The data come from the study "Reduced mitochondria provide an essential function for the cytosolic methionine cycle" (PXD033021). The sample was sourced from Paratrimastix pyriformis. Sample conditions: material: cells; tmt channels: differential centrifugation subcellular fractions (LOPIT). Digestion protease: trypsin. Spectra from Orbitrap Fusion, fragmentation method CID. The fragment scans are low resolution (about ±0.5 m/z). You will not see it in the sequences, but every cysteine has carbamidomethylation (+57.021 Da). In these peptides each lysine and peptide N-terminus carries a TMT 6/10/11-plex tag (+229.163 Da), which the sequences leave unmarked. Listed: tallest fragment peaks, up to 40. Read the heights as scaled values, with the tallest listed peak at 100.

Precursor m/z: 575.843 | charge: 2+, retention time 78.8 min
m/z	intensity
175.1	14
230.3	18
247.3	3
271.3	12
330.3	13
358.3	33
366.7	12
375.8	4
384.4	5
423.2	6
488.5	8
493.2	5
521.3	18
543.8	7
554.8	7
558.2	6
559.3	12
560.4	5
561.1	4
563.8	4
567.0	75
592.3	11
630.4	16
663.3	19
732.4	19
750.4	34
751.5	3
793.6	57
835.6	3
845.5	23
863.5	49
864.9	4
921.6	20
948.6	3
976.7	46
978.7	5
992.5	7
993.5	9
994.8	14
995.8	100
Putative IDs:
* QYAASLLR | high, 99%
Modifications: only the fixed ones
Chemical formula: C49[13C]4H88N13[15N]O14
Bonds covered: 7 of 7
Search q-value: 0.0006
Protein match: E3 ubiquitin-protein ligase HERC2 (PAPYR_6903, A0ABQ8UH86)
Protein positions: 525-532
Species: Paratrimastix pyriformis
Observed mass: 1149.671 Da
Order not shown by the fragments: none
Peak identities:
ion	m/z
y1	175.1
y5-H2O++ or y2-NH3	271.3
a1	330.3
b1	358.3
y3-NH3	384.4
a2	493.2
b2	521.3
y5	559.3
y5 isotope	560.4
prec-H2O++	567.0
b3	592.3
y6	630.4
b4	663.3
b5-H2O	732.4
b5	750.4
b5 isotope	751.5
y7	793.6
b6-H2O	845.5
b6	863.5
a7	948.6
b7	976.7